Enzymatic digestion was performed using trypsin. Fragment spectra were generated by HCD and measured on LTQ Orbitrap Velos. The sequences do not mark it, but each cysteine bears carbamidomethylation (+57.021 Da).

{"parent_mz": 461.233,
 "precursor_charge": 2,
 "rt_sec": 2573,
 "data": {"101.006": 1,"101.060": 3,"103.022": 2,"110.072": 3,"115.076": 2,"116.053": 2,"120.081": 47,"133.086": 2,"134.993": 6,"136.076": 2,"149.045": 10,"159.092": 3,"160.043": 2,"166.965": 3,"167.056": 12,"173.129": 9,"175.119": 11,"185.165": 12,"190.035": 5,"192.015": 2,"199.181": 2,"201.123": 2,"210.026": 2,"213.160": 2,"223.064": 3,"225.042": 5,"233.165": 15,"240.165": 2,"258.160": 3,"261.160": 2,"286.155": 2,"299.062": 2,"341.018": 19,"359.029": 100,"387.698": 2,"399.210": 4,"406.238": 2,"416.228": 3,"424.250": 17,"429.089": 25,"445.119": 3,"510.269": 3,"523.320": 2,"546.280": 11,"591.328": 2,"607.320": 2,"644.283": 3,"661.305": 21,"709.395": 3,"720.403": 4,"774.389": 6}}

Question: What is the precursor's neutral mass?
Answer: That works out to 920.451 Da: (m/z − 1.00728) × 2.

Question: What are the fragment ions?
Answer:
110.072	Imm-H
120.081	Imm-F
175.119	y1
233.165	a2
261.160	b2
387.698	y6++
399.210	y3
546.280	y4
644.283	y5-NH3
661.305	y5
774.389	y6

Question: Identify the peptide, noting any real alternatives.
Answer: FLDFSHR 0.99